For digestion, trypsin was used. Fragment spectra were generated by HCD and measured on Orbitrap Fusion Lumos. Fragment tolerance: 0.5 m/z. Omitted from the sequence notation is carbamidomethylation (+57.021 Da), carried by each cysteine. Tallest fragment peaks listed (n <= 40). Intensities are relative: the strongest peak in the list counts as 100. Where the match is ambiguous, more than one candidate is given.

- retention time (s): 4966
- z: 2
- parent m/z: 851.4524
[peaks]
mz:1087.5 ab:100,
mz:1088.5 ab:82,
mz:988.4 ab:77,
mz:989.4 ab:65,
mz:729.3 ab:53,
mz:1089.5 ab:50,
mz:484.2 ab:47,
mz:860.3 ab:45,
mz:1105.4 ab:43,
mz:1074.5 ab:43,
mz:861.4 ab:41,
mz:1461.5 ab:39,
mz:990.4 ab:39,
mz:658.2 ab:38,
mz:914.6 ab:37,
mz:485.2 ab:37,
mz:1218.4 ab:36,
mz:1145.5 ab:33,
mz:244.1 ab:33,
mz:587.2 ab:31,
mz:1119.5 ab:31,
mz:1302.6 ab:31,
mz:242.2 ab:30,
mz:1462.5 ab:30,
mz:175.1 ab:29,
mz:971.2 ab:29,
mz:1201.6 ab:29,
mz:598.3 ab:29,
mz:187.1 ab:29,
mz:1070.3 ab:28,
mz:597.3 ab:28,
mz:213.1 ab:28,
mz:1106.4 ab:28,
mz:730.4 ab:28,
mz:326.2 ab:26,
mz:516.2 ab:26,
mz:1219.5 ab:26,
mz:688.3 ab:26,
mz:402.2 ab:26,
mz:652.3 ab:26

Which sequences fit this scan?
SAIETIVQMAAANGIGR
Conf.: confident

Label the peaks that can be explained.
- 1087.5: y11
- 1088.5: y11 isotope
- 988.4: y10
- 729.3: y8
- 484.2: b5-H2O
- 860.3: y9
- 658.2: y7
- 244.1: a3
- 587.2: y6
- 175.1: y1
- 598.3: b6-NH3
- 597.3: b6-H2O
- 730.4: y8 isotope
- 516.2: y5
- 402.2: y4